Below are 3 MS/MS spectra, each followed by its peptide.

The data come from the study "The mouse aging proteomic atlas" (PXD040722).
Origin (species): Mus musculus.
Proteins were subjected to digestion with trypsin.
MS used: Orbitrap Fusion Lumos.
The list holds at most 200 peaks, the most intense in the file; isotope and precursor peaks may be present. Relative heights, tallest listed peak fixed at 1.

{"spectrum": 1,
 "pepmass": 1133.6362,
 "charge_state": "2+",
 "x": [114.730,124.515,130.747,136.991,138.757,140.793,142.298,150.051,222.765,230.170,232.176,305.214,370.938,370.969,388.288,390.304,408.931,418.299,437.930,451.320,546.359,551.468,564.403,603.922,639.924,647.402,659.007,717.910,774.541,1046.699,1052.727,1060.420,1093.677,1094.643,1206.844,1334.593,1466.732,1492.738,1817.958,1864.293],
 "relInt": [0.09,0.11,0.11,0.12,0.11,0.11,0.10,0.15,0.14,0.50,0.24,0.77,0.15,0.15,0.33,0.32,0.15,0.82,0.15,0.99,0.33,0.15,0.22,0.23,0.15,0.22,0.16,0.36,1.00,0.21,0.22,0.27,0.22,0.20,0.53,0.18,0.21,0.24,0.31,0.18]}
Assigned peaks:
m/z 451.320: y1 +K[+304.2071]
m/z 564.403: y2 +L
m/z 774.541: y4 +PL
m/z 1206.844: y5 +K[+304.2071]
m/z 603.922: y5²⁺
m/z 418.299: b1 +[+304.2071]-L
m/z 546.359: b2 +Q
m/z 647.402: b3 +T
m/z 1060.420: b6 +C[+45.9877]C[+45.9877]D
m/z 1492.738: b7 +K[+304.2071]
m/z 390.304: a1
m/z 305.214: intact tag
Candidates, best first: {"[+304.2071]-LQTC[+45.9877]C[+45.9877]DK[+304.2071]PLLK[+304.2071]": "90%"}

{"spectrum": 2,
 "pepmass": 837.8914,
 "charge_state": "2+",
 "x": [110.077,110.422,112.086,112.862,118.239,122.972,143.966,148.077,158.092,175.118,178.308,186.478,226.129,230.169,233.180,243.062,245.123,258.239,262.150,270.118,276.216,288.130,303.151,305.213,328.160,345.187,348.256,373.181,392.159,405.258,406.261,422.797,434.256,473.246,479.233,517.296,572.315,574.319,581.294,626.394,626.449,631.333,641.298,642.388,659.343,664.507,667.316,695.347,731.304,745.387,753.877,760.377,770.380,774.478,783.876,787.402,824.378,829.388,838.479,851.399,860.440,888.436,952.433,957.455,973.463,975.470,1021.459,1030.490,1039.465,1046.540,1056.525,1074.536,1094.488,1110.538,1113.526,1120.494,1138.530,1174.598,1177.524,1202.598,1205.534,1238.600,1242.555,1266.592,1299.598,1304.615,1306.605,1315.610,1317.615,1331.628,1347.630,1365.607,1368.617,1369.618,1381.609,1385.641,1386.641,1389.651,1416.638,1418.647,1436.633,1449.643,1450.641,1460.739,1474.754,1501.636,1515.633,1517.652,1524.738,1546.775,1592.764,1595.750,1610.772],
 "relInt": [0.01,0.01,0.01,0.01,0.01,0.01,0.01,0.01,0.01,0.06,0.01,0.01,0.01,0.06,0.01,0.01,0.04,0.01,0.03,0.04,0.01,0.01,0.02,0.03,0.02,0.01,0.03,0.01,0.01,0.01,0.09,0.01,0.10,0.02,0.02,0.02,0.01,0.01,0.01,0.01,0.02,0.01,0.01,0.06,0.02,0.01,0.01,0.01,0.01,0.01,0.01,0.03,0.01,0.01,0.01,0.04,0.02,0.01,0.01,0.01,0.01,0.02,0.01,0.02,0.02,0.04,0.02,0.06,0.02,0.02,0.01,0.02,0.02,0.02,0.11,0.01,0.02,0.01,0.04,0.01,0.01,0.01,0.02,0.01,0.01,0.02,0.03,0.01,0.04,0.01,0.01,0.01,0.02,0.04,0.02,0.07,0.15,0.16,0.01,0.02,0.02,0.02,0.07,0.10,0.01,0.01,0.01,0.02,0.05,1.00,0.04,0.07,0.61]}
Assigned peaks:
m/z 175.118: y1 +R
m/z 262.150: y2 +S
m/z 851.399: y7
m/z 1094.488: y10 +GGE
m/z 434.256: b1 +(+304.21)-E
m/z 581.294: b2 +M(+15.99)
m/z 824.378: b5 +GGE
m/z 952.433: b6 +Q
m/z 1039.465: b7 +S
m/z 1138.530: b8 +V
m/z 1266.592: b9 +Q
m/z 158.092: y1-NH3
m/z 245.123: y2-NH3
m/z 345.187: y3-CH4SO
m/z 392.159: y3-NH3
m/z 473.246: y4-CH4SO
m/z 572.315: y5-CH4SO
m/z 659.343: y6-CH4SO
m/z 787.402: y7-CH4SO
m/z 973.463: y9-CH4SO
m/z 1030.490: y10-CH4SO
m/z 1177.524: y11-CH4SO
m/z 517.296: b2-CH4SO
m/z 631.333: b4-CH4SO
m/z 760.377: b5-CH4SO
m/z 888.436: b6-CH4SO
m/z 975.470: b7-CH4SO
m/z 1021.459: b7-H2O
m/z 1074.536: b8-CH4SO
m/z 1202.598: b9-CH4SO
m/z 406.261: a1
m/z 1110.538: a8
m/z 1238.600: a9
m/z 112.086: immonium R-NH3
m/z 305.213: intact tag
Candidates, best first: {"(+304.21)-EM(+15.99)GGEQSVQM(+15.99)SR": "90%"}
Molecular formula: C59[13C]7H112N18[15N]2O26S2
Theoretical neutral mass: 1673.7674 Da
Share of listed intensity explained: 22%

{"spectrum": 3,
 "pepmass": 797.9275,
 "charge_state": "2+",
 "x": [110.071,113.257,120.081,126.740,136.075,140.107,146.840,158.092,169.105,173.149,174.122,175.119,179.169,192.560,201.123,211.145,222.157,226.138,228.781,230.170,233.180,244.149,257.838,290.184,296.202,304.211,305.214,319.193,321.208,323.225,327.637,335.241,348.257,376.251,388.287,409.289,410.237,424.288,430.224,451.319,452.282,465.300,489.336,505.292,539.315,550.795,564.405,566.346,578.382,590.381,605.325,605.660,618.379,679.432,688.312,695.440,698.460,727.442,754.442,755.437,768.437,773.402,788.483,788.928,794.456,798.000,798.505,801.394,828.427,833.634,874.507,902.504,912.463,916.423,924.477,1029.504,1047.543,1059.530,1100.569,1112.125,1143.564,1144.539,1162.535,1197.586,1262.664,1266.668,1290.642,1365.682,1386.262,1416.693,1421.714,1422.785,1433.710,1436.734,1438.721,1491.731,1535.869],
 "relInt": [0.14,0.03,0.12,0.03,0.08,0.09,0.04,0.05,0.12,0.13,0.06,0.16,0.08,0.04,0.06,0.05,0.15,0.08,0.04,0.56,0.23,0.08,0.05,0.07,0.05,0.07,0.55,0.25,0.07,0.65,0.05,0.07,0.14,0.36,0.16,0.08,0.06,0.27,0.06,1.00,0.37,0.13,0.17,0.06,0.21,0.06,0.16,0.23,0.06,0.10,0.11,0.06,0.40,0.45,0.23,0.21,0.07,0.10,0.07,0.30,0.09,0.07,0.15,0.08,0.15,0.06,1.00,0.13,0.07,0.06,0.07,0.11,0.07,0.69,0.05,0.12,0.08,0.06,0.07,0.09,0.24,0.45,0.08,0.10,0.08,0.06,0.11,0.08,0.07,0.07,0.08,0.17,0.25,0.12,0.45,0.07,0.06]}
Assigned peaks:
m/z 451.319: y1 +K[+304.2071]
m/z 566.346: y2 +D
m/z 679.432: y3 +L
m/z 794.456: y4 +D
m/z 1143.564: y7 +SC[+45.9877]L
m/z 452.282: b1 +[+304.2071]-F
m/z 539.315: b2 +S
m/z 688.312: b3 +C[+45.9877]
m/z 801.394: b4 +L
m/z 916.423: b5 +D
m/z 1029.504: b6 +L
m/z 1144.539: b7 +D
m/z 424.288: a1
m/z 773.402: a4
m/z 788.928: precursor-H2O²⁺
m/z 120.081: immonium F
m/z 305.214: intact tag
Candidates, best first: {"[+304.2071]-FSC[+45.9877]LDLDK[+304.2071]": "90%"}